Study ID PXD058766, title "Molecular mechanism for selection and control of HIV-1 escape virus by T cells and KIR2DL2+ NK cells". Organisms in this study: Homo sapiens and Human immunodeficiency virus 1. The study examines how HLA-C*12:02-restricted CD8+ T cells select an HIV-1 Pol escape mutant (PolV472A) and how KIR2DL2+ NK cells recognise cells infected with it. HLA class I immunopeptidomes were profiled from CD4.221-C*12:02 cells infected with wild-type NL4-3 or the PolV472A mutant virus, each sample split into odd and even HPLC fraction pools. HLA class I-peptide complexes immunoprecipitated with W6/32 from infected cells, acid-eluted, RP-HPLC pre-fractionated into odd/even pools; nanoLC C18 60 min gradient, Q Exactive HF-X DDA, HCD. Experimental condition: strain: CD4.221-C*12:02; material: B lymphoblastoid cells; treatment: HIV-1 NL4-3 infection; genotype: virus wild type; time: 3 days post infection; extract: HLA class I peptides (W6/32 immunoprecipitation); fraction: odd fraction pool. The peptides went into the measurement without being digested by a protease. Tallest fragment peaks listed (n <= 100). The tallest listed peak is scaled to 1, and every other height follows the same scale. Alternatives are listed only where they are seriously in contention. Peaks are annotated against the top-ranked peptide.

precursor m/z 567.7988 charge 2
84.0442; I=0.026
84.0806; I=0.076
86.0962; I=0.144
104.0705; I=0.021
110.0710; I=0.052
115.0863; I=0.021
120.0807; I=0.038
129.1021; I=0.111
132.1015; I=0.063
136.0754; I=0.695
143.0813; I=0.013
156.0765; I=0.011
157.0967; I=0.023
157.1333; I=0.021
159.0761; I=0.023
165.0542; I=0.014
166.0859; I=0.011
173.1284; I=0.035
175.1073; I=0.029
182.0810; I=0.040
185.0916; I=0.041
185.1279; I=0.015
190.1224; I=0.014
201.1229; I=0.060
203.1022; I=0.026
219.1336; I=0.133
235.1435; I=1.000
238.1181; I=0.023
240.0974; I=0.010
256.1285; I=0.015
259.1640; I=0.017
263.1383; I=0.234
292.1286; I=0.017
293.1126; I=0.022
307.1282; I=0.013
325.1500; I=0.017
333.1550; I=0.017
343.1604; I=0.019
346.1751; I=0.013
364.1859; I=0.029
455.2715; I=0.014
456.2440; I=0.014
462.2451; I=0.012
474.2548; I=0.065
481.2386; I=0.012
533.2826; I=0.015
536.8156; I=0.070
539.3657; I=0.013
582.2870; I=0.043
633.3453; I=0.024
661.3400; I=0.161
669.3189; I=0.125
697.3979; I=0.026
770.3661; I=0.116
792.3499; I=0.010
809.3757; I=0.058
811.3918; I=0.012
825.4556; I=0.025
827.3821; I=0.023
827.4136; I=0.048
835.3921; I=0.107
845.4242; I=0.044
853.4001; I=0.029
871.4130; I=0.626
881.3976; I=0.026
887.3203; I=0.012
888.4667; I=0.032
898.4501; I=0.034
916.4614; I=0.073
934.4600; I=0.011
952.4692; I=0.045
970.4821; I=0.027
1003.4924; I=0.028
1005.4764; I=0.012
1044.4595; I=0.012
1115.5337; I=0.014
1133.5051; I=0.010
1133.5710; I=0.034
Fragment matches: 136.08 (Imm-Y) | 661.34 (b(6)) | 86.10 (Imm-L/I) | 219.13 (y(2)) | 916.46 (b(9)) | 474.25 (y(5)) | 132.10 (y(1)) | 201.12 (y(2)-H2O) | 827.41 (b(8)-H2O) | 845.42 (b(8)) | 898.45 (b(9)-H2O) | 888.47 (a(9)) | 1003.49 (b(10)) | 84.04 (Imm-Q-NH3) | 633.35 (a(6)) | 238.12 (internal-PSA-H2O) | 115.09 (a(2)) | 343.16 (internal-PSAS) | 533.28 (b(5)) | 256.13 (internal-PSA) | 456.24 (y(5)-H2O) | 143.08 (b(2)) | 462.25 (b(4))
Likeliest peptide: AAYRAQPSASL
Chance of being right: 99%
Modified residues: none | Calculated mass: 1133.5829 Da | Mass error: +0.1 ppm | Matched intensity: 33% | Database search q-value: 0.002 | Species: Homo sapiens | Observed mass: 1133.583 Da